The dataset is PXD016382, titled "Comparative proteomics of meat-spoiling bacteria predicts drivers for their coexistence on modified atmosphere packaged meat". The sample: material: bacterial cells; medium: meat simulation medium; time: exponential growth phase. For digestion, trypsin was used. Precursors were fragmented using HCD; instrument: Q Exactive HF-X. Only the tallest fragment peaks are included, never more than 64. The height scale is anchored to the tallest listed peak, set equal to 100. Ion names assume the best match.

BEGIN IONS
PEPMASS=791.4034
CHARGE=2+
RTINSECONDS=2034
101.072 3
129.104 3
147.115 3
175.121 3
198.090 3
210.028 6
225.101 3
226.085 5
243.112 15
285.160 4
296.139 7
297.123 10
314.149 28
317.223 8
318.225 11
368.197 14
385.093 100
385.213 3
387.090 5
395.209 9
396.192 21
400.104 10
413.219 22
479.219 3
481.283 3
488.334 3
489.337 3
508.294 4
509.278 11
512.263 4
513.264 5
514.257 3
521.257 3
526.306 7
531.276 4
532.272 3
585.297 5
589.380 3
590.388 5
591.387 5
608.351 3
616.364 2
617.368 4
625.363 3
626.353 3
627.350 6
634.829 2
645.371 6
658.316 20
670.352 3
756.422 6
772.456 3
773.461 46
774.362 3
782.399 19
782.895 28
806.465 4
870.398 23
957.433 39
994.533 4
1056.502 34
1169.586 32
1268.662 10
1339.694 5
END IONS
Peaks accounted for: {"y(1) +R": 175.121, "y(5)": 521.257, "y(6) +H": 658.316, "y(8) +PD": 870.398, "y(9) +S": 957.433, "y(9) 2+": 479.219, "y(10) +V": 1056.502, "y(11) +I": 1169.586, "y(11) 2+": 585.297, "y(12) +V": 1268.662, "y(12) 2+": 634.829, "y(13) +A": 1339.694, "y(13) 2+": 670.352, "b(2) +QN": 243.112, "b(3) +A": 314.149, "b(4) +V": 413.219, "b(5) +I": 526.306, "b(10) 2+": 531.276, "b(2)-H2O": 225.101, "b(2)-NH3": 226.085, "b(3)-H2O": 296.139, "b(3)-NH3": 297.123, "b(4)-H2O": 395.209, "b(4)-NH3": 396.192, "b(5)-H2O": 508.294, "b(5)-NH3": 509.278, "b(6)-NH3": 608.351, "a(1)": 101.072, "parent-H2O 2+": 782.399, "parent-NH3 2+": 782.895, "internal NAV": 285.160}
Likeliest peptide: QNAVIVSPDHGGMTR, firm
Modifications: none
Molecular formula: C65H108N22O22S
Calculated mass: 1580.7729 Da
Cleavages seen: 9 of 14
Measured neutral mass: 1580.792 Da
Order not shown by the fragments: Q1-N2, P8-D9, G11-T14